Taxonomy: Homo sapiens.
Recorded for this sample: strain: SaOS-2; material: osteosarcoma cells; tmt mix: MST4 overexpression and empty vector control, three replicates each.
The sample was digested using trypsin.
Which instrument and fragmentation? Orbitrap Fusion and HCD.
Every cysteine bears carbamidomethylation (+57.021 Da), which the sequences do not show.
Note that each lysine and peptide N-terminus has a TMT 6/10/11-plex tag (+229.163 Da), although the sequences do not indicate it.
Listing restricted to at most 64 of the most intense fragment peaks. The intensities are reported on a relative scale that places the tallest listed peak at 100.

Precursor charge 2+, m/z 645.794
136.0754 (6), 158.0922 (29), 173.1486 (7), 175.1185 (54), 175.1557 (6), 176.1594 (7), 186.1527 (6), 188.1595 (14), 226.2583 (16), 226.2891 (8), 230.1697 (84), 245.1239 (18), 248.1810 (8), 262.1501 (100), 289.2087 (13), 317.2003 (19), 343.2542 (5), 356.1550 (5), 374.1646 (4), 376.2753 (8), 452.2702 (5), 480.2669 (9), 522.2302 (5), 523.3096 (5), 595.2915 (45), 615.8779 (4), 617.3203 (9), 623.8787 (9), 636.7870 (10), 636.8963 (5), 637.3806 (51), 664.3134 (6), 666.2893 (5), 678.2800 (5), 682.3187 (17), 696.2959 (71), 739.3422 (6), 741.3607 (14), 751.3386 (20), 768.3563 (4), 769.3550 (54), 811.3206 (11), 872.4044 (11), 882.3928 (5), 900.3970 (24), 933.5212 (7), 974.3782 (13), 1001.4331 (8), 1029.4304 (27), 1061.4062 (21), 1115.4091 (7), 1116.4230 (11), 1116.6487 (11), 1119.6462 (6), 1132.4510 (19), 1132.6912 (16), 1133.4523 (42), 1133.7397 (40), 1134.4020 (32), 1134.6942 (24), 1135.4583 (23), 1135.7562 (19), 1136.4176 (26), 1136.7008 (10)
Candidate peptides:
1) SYDSSMESR	99%
Elemental formula: C49[13C]4H84N13[15N]O21S | Calculated mass: 1289.5761 Da
Annotated peaks: 136.0754 (imm. Y), 158.0922 (y1-17), 175.1185 (y1), 230.1697 (tag ion), 245.1239 (y2-17), 262.1501 (y2), 289.2087 (a1), 317.2003 (b1), 374.1646 (y3-17), 452.2702 (a2), 480.2669 (b2), 522.2302 (y4), 595.2915 (b3), 636.7870 (p-18^2), 664.3134 (b4-18), 678.2800 (y6-18), 682.3187 (b4), 696.2959 (y6), 741.3607 (a5), 751.3386 (b5-18), 769.3550 (b5), 811.3206 (y7), 872.4044 (a6), 882.3928 (b6-18), 900.3970 (b6), 974.3782 (y8), 1029.4304 (b7)